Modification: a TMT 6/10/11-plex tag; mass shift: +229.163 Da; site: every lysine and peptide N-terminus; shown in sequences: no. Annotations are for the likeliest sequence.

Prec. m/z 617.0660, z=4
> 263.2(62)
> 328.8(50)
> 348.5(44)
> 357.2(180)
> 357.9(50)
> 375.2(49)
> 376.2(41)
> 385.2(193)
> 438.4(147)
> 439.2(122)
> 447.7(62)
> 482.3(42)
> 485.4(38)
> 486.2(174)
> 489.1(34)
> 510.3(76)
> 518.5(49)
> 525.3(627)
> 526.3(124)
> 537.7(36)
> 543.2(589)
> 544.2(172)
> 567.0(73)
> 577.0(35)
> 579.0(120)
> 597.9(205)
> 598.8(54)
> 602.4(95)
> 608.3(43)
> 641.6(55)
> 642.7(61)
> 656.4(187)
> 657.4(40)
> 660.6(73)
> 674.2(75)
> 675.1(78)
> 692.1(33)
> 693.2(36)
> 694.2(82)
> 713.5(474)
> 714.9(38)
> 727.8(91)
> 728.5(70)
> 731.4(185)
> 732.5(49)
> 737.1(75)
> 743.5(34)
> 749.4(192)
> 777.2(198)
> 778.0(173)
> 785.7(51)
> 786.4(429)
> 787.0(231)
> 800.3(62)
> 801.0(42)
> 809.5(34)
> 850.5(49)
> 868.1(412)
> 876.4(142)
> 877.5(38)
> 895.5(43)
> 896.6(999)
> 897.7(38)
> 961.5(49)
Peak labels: y3 +PIR = 385.2 | y4 +T = 486.2 | y5 +G = 543.2 | y7 +GM = 731.4 | y15(2+) = 809.5 | b4 = 602.4 | b5 +F = 749.4 | b13(2+) = 786.4 | b14(2+) +Y = 868.1 | b15(2+) +G = 896.6 | y5-H2O = 525.3 | y6-H2O = 656.4 | y8-H2O = 876.4 | y5 M+1 = 544.2 | y7 M+1 = 732.5
Top candidate: GDAEFVDAIHTSVYGMGTPIR [0.99]
Modifications: only the fixed ones
Elemental formula: C106[13C]4H170N27[15N]O34S
Precursor error: +3.6 ppm
Cleavages seen: 9 of 20
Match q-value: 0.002
From protein: Vitellogenin-1 (Yp1, P02843)
Position in protein: 301-321
Observed mass: 2464.235 Da

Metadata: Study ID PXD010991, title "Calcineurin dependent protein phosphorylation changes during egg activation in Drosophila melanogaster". The sample was obtained from Drosophila melanogaster. The study examines how the calcium-activated phosphatase calcineurin regulates protein phosphorylation and abundance during egg stimulation in Drosophila. Mature oocytes and activated unfertilized eggs from control females and from females with germline calcineurin perturbation (CanB2 knockdown or constitutively active CnA) were compared by TMT10plex-labelled global proteomics and TiO2-enriched phosphoproteomics. 500-600 oocytes or eggs homogenized, alkylated, acetone-precipitated, trypsin digested, TMT10plex labelled, pooled; high-pH reversed-phase fractionation or TiO2 phosphopeptide enrichment; nanoLC C18 on Orbitrap Fusion, HCD MS2 (global) or MSA SPS-MS3 / neutral-loss-triggered MS3 (phospho). Conditions of this sample: material: mature oocytes and activated unfertilized eggs (mixed in TMT set); extract: global proteome (high-pH reversed-phase fractions combined); mixed conditions: control and calcineurin-perturbed germline, oocyte and activated egg. The digest was prepared with trypsin. Which instrument? Orbitrap Fusion. Fragment tolerance: 0.5 m/z.